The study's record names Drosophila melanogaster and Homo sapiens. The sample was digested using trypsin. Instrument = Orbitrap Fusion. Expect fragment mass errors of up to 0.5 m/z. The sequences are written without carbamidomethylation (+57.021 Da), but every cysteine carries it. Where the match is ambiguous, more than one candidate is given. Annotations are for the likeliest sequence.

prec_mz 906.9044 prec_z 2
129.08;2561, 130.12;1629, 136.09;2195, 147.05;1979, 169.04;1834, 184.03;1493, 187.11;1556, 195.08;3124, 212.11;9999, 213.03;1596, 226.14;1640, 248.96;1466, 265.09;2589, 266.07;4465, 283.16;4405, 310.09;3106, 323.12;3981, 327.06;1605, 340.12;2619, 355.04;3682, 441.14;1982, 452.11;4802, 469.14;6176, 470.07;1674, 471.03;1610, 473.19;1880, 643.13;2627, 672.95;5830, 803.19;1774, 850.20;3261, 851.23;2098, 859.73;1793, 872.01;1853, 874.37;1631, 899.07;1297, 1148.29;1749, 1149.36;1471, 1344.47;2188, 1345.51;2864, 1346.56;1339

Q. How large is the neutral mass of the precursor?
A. 1811.794 Da; that is (m/z − 1.00728) times 2.

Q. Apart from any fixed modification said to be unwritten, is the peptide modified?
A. No, there is none to report.

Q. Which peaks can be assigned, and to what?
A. y1-H2O (129.08), imm Y (136.09), y1 (147.05), a2 (184.03), b2-NH3 (195.08), b2 (212.11), b3-H2O (265.09), b3-NH3 (266.07), b3 (283.16), y2 (310.09), b4-NH3 (323.12), b4 (340.12), a5 (441.14), b5-NH3 (452.11), b5 (469.14), b5 13C (470.07), y3 (473.19), y11++ (672.95), y6 (803.19), y15++ (850.20), y7 (874.37), y9 (1148.29), y9 13C (1149.36), y11 (1344.47)

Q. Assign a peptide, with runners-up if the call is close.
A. NPAGEPVCNACGLYYK (0.99)